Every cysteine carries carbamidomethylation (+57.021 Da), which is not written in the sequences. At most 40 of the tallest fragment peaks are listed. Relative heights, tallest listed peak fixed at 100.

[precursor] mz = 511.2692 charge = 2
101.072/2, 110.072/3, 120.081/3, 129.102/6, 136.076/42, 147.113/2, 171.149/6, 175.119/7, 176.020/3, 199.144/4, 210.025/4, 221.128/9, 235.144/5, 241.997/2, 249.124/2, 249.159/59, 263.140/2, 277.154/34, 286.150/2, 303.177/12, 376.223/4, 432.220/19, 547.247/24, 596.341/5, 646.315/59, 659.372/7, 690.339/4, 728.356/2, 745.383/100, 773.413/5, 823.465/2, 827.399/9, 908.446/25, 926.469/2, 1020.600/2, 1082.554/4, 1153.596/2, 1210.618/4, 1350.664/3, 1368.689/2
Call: LYVVDEQR [high, 99%]
Chemical formula: C45H72N12O15
Calculated mass: 1020.5240 Da
Precursor error: -0.2 ppm
Intensity explained: 83%
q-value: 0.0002
Source protein: CBS domain containing protein (ACA1_077280, L8GM13)
Residues: 291-298
Fragment ions:
175.119: y1 +R
303.177: y2 +Q
432.220: y3 +E
547.247: y4 +D
646.315: y5 +V
745.383: y6 +V
908.446: y7 +Y
277.154: b2 +LY
376.223: b3 +V
286.150: y2-NH3
728.356: y6-NH3
249.159: a2
171.149: int. VV-CO
199.144: int. VV
235.144: int. YV-CO
263.140: int. YV
101.072: imm(Q)
136.076: imm(Y)

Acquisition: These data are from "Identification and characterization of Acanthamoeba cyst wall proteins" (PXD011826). Sample origin: Acanthamoeba castellanii str. Neff. The sample: strain: Neff; material: purified mature cyst walls. Proteins were digested with trypsin.